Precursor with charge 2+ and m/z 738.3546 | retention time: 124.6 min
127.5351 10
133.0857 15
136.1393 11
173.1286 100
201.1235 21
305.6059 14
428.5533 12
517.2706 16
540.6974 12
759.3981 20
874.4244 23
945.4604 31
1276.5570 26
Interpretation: SIDNTADLENLDR [0.90]
PTMs: none | Formula: C59H98N18O26 | Calculated mass: 1474.6900 Da | Matched intensity: 68% | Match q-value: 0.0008 | Protein match: Apolipophorin (2, A0A2B4RUI0) | Position in protein: 743-755 | Taxon: Stylophora pistillata | Neutral mass: 1474.695 Da | Order not fixed by the main ion series: S1-I2, D3-T5, L8-E9, N10-R13
Ions assigned: 517.2706 is y4+; 759.3981 is y6+ +LE; 874.4244 is y7+ +D; 945.4604 is y8+ +A; 201.1235 is b2+ +SI; 173.1286 is a2+

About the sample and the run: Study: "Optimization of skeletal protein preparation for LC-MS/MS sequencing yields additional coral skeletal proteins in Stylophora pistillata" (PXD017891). Derived from Stylophora pistillata. Protease: trypsin. Which instrument? Orbitrap Fusion Lumos.